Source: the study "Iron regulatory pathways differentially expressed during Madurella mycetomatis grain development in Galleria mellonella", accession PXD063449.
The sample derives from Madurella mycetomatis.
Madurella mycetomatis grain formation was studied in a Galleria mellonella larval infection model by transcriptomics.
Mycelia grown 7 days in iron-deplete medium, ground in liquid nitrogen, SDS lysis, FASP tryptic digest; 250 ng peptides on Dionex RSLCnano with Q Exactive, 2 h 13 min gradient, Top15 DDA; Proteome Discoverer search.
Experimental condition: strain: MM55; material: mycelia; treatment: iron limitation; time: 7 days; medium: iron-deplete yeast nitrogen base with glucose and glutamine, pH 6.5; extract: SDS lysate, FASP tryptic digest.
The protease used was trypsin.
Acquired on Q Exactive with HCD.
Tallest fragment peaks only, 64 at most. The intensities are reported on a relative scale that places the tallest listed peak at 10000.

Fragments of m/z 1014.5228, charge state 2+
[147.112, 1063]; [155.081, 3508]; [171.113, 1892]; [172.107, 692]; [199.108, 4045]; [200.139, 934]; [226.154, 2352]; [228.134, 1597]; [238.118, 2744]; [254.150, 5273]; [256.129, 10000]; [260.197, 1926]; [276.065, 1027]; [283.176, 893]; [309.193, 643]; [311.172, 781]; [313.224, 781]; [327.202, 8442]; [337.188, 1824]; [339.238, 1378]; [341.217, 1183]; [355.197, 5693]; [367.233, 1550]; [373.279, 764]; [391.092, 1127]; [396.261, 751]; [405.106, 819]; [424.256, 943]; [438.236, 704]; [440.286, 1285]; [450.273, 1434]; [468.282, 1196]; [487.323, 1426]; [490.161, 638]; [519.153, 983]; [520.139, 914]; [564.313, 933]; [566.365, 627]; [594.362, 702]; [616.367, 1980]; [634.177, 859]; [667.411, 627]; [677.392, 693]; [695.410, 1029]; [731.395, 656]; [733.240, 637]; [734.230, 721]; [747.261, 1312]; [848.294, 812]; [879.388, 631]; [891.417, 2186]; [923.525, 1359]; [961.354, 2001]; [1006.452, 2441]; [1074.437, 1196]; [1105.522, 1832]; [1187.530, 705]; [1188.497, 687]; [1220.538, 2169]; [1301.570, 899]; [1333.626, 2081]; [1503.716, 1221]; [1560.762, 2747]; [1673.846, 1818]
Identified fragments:
y1 +K 147.112
y2 +I 260.197
y3 +I 373.279
y4 +N 487.323
y5 +E 616.367
y6 +D 731.395
y7 +C[Carbamidomethyl] 891.417
y8 +D 1006.452
y9 +V 1105.522
y10 +D 1220.538
y11 +L 1333.626
y13 +GL 1503.716
y14 +G 1560.762
y15 +I 1673.846
b2 +TP 199.108
b3 +G 256.129
b4 +V 355.197
b5 +I 468.282
b8 +GGL 695.410
b10 +LD 923.525
b3-H2O 238.118
b4-H2O 337.188
b5-H2O 450.273
b7-H2O 564.313
b8-H2O 677.392
a2 171.113
a3 228.134
a4 327.202
a5 440.286
a8 667.411
int(PG) 155.081
int(PGV) 254.150
int(DC[Carbamidomethyl]) 276.065
int(NII) 341.217
int(PGVI) 367.233
int(DC[Carbamidomethyl]D) 391.092
int(C[Carbamidomethyl]DE) 405.106
int(PGVIG) 424.256
int(DVDC[Carbamidomethyl]) 490.161
int(C[Carbamidomethyl]DEN) 519.153
Putative IDs: {"TPGVIGGLLDVDC[Carbamidomethyl]DENIIK": "99%"}
Molecular formula: C87H146N22O31S; Monoisotopic mass: 2027.0245 Da; Bond coverage: 16 of 18; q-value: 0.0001; Observed mass: 2027.031 Da; Stretches of unproven order: T1-P2, G7-L8